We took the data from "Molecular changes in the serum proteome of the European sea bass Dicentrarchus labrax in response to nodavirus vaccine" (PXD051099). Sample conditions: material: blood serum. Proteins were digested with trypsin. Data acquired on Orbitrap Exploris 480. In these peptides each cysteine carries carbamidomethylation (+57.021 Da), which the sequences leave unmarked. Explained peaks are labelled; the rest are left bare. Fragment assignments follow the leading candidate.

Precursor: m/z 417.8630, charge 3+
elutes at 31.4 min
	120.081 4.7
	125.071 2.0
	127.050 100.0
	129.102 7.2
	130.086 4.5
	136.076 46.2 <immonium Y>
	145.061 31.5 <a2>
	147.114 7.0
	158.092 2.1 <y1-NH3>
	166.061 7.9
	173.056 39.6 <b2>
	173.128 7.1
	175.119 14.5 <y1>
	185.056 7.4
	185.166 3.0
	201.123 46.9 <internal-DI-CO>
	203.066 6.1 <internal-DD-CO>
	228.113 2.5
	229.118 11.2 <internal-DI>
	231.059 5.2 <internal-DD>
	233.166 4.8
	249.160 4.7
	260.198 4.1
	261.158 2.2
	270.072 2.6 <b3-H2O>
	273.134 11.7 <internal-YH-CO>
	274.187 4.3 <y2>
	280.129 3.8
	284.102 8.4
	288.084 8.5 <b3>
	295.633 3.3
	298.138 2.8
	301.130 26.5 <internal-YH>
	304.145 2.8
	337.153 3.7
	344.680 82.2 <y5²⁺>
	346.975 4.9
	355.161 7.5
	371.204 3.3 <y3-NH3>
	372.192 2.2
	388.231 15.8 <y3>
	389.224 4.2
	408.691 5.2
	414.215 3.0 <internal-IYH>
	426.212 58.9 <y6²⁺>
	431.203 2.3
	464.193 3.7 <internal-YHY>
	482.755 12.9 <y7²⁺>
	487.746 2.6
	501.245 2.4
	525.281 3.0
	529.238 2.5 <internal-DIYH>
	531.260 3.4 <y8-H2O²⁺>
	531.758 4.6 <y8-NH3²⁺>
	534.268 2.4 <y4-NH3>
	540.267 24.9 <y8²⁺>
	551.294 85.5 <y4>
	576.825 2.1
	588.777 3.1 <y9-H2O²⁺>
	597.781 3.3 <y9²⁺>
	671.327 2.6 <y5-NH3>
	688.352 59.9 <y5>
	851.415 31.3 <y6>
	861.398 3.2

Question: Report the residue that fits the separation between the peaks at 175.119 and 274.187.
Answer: It works out to 99.068, which fits valine (V) (residue mass 99.068).

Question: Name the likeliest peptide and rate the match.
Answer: GDDIYHYNVR
Chance of being right: 0.99

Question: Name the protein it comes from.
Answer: Hemopexin (Wap65, A1YTM9), residues 156 to 165; number of other genes with the same peptide: 2.

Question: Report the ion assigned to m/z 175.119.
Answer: At m/z 175.119: y1, corresponding to the last residue (R), charge 1+.

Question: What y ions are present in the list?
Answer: y1, y2, y3, y4, y5, y6, y7, y8 and y9.